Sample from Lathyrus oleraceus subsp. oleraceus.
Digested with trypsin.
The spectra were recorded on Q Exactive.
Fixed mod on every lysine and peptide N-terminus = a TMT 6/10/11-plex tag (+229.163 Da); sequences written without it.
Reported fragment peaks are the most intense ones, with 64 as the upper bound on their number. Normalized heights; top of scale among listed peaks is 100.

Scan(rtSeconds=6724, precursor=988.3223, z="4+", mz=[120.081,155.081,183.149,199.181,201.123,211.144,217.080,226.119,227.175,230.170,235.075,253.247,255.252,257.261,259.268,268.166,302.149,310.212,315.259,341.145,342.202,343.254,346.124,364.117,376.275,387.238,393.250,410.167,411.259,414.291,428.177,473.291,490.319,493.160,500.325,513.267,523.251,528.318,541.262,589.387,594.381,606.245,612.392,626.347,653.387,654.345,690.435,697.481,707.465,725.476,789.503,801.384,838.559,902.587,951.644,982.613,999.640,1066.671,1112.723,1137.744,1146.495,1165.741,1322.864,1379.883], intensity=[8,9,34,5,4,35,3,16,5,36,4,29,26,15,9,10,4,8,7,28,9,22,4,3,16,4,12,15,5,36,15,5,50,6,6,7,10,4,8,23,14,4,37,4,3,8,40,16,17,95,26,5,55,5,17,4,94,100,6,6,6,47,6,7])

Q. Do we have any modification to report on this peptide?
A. Yes, it carries oxidation on M16.

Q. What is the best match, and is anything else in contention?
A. IAPTILLDVPQDSLIM(ox)SEEIFGPLLPIVTVNK, probability 0.99

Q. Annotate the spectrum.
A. 120.081 is Imm-F; 155.081 is int GP; 183.149 is int PL-CO; 199.181 is int IL-CO; 201.123 is int SL; 211.144 is int PL; 217.080 is int SE; 226.119 is int PQ; 227.175 is int IL; 230.170 is cleaved tag; 235.075 is int M(ox)S; 268.166 is int GPL; 302.149 is int FGP; 310.212 is int PIV; 315.259 is a1; 341.145 is int PQD; 342.202 is int LLD; 343.254 is b1; 346.124 is int SEE; 364.117 is int M(ox)SE; 376.275 is y1; 411.259 is int PIVT; 414.291 is b2; 428.177 is int PQDS; 473.291 is y2-NH3; 490.319 is y2; 493.160 is int M(ox)SEE; 500.325 is y7++; 541.262 is int PQDSL; 589.387 is y3; 594.381 is b4-H2O; 612.392 is b4; 653.387 is int PTILLD; 654.345 is int PQDSLI; 690.435 is y4; 697.481 is a5; 707.465 is b5-H2O; 725.476 is b5; 789.503 is y5; 838.559 is b6; 902.587 is y6; 951.644 is b7; 982.613 is y7-NH3; 999.640 is y7; 1066.671 is b8; 1112.723 is y8; 1137.744 is a9; 1165.741 is b9; 1322.864 is y10; 1379.883 is y11

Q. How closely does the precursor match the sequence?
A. Calculation gives m/z 988.3200, hence an error of +2.4 ppm.

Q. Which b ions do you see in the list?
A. b1, b2, b4, b5, b6, b7, b8 and b9.